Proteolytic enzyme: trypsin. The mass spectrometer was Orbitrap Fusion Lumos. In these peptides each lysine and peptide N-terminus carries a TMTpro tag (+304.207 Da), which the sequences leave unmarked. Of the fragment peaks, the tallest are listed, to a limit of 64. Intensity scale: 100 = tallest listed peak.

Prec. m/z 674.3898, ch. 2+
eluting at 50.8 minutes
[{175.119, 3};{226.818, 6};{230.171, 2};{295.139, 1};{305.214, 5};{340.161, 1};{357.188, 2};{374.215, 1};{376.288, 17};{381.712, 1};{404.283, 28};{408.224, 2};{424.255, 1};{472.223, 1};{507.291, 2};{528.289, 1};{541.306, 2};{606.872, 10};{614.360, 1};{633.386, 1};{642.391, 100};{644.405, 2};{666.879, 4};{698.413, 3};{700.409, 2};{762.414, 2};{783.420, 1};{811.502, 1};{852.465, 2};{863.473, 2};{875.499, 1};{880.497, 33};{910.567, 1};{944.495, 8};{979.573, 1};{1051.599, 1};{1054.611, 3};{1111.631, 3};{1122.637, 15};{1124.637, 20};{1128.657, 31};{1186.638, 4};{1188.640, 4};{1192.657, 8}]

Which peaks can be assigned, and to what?
175.119	y1+
374.215	y3+
700.409	y6+
944.495	y8+
404.283	b1+
762.414	b4+
875.499	b5+
357.188	y3-NH3+
880.497	y8-CH4SO+
698.413	b4-CH4SO+
811.502	b5-CH4SO+
910.567	b6-CH4SO+
376.288	a1+
642.391	precursor-CH4SO++
305.214	cleaved tag

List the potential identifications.
VPM[+15.9949]NIVAQR - very strong

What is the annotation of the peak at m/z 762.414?
Ion: b4+. m/z: 762.414. Corresponds to the first 4 residues (VPMN), charge 1+.

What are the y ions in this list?
y1, y3, y6 and y8.

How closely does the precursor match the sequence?
Calculated m/z 674.3905 implies an error of -1.1 ppm.

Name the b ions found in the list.
b1, b4 and b5.